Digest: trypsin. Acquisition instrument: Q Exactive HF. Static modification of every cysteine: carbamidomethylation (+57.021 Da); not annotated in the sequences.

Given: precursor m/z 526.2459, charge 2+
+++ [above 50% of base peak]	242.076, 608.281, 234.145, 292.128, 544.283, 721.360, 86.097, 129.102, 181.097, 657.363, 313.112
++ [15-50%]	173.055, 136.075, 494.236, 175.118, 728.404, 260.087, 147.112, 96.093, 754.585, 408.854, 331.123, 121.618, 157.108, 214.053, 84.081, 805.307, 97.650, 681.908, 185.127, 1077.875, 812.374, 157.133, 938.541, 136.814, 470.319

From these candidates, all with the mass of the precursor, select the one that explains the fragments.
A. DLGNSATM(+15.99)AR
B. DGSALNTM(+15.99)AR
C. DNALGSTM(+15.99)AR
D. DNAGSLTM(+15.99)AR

DGSALNTM(+15.99)AR (B). Matched ions (b and y): 2 for A, 7 for B, 2 for C and 2 for D.

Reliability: firm
Fragment matches: {"L/I immonium": 86.097, "y1-H2O": 157.108, "b2": 173.055, "y1": 175.118, "b3-H2O": 242.076, "b3": 260.087, "b4-H2O": 313.112, "b4": 331.123, "y4": 494.236, "y5-CH4SO": 544.283, "y5": 608.281, "y6-CH4SO": 657.363, "y6": 721.360, "y7-CH4SO": 728.404}